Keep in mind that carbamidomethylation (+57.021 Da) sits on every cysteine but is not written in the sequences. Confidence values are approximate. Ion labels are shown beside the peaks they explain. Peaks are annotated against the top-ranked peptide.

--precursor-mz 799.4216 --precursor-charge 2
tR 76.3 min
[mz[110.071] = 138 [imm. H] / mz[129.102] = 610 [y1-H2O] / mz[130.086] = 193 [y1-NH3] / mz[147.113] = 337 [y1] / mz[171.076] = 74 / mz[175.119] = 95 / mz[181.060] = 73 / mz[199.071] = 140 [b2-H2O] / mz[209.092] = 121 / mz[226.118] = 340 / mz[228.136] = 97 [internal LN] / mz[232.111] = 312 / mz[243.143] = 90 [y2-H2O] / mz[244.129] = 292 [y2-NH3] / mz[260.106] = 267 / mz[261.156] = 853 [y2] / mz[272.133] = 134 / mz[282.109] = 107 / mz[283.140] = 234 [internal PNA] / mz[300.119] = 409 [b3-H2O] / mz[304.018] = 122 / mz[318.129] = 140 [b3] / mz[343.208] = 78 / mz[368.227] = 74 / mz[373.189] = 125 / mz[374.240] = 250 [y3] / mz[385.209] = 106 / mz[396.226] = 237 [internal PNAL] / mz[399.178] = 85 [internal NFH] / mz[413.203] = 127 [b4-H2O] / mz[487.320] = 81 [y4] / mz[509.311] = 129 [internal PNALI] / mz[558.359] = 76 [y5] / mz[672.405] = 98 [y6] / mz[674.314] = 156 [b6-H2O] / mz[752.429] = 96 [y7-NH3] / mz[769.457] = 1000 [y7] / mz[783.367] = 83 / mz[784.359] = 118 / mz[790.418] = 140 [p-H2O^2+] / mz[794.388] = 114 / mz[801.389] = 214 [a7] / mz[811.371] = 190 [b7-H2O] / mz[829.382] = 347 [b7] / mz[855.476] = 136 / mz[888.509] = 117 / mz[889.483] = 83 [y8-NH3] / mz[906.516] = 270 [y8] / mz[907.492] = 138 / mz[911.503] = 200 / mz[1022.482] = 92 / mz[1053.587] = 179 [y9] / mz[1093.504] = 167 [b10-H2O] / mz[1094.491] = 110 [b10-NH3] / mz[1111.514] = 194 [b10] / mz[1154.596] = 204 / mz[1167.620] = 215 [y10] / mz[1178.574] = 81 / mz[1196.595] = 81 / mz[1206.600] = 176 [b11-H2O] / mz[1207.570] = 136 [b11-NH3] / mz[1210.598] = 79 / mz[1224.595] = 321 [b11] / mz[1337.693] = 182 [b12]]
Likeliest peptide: ESTLNFHPNALINK
Chance of being right: 99%
Mods: none | Elemental formula: C71H112N20O22 | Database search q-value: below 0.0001 | Precursor neutral mass: 1596.829 Da

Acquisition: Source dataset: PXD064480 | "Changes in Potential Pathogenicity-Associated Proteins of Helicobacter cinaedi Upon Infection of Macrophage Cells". Sample organism: Helicobacter cinaedi CCUG 18818 = ATCC BAA-847. Digestion enzyme: trypsin. The experiment used Q Exactive HF as its mass spectrometer.